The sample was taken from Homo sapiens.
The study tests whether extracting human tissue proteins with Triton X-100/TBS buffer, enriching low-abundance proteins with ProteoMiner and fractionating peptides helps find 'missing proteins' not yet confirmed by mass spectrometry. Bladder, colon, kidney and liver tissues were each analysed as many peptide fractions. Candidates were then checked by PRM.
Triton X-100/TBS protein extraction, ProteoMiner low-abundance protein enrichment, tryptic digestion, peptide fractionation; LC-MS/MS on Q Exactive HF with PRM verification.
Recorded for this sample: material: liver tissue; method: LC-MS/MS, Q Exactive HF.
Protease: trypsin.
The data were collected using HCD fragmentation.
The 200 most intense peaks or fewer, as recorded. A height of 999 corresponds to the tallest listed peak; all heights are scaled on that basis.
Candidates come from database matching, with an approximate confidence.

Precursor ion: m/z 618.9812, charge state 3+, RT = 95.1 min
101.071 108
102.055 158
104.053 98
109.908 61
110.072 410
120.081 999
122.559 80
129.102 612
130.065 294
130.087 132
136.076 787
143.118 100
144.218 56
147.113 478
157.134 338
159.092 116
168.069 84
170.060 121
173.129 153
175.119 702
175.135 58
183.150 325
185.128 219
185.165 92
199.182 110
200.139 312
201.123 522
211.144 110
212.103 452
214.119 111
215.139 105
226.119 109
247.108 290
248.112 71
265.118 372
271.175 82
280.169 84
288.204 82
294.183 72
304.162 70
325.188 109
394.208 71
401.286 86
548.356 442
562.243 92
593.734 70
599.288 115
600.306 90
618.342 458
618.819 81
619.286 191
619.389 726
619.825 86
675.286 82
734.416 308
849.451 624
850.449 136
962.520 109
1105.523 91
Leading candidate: EYPNLSTSLDDAFLLR as its M+1 isotope
Match confidence: 90%
PTMs: none
Chemical formula: C83H128N20O28
Calculated mass: 1852.9207 Da
Species: Homo sapiens
Measured neutral mass: 1853.922 Da (M+1 peak)
Residues the ladder does not order: E1-S8, D11-A12
Ion assignments:
102.055 → a_1
120.081 → imm F
136.076 → imm Y
173.129 → int LS-CO
175.119 → y_1
201.123 → int LS
212.103 → int PN
265.118 → a_2
271.175 → y_2-NH3
288.204 → y_2
325.188 → int PNL
401.286 → y_3
548.356 → y_4
599.288 → b_5-H2O
734.416 → y_6
849.451 → y_7
850.449 → y_7 iso1
962.520 → y_8